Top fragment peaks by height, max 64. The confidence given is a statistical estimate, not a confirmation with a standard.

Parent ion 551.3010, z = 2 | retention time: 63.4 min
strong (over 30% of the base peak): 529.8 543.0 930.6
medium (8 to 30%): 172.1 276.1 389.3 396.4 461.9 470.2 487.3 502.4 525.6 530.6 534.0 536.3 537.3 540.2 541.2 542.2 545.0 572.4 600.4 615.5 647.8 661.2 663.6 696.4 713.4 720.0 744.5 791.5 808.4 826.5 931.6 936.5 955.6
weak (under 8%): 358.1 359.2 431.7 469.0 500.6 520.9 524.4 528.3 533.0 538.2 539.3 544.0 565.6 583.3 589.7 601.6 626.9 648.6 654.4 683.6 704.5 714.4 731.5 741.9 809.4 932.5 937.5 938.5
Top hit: [Carbamyl]-QWELLLEK (confidence 85%)
Calculated monoisotopic mass: 1100.5866 Da
Bond coverage: 7 of 7
Protein: Spectrin alpha chain, non-erythrocytic 1 (Sptan1, P16546)
Residues: 130-137
Species: Mus musculus
Precursor neutral mass: 1100.587 Da
Stretches of unproven order: none
Annotated peaks: {"y7": 930.6, "y7 M+1": 931.6, "y3": 389.3, "y4": 502.4, "b5": 713.4, "y5": 615.5, "y6": 744.5, "b1": 172.1, "b4": 600.4, "y2": 276.1, "b7": 955.6, "b6": 826.5, "b3-NH3": 470.2, "b3": 487.3, "b5-NH3": 696.4, "a4": 572.4, "b5 M+1": 714.4, "b2": 358.1, "b7-NH3": 938.5, "b4-NH3": 583.3}

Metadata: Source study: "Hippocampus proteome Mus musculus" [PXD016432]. Taxonomy: Mus musculus. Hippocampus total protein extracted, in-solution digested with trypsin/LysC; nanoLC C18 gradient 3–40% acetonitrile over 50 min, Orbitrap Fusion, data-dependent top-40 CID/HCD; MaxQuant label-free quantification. The proteins underwent trypsin digestion. Spectra from Orbitrap Fusion ETD, fragmentation method CID. Expect fragment mass errors of up to 0.5 m/z.